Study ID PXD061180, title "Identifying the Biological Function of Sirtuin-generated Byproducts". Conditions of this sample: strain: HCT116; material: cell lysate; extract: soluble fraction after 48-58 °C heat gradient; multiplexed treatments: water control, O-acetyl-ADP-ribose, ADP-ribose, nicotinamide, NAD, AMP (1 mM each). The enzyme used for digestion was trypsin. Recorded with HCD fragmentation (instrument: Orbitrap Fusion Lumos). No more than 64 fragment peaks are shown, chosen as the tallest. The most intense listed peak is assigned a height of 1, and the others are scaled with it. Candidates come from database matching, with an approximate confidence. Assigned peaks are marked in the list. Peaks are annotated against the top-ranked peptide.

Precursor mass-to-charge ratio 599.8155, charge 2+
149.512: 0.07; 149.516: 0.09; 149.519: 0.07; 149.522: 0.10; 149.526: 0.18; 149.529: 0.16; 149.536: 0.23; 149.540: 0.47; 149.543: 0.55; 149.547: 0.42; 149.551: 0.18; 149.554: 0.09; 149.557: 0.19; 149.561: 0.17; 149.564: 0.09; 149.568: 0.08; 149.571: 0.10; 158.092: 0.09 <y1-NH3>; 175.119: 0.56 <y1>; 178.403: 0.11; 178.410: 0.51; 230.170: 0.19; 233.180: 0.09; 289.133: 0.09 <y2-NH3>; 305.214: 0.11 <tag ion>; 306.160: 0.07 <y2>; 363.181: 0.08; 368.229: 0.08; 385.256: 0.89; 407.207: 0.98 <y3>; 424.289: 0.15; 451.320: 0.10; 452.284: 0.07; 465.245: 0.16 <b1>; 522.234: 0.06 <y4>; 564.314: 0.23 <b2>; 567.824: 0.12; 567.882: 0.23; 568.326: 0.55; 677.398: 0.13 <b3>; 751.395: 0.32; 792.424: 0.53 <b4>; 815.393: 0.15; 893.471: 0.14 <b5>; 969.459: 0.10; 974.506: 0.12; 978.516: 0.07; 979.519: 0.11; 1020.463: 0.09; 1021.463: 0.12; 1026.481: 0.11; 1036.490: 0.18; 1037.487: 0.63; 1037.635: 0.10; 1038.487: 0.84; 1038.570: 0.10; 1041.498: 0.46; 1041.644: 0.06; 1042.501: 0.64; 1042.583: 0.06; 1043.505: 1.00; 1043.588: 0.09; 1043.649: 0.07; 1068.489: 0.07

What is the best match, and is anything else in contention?
[TMTpro]-C[Carbamidomethyl]VLDTMR (confident)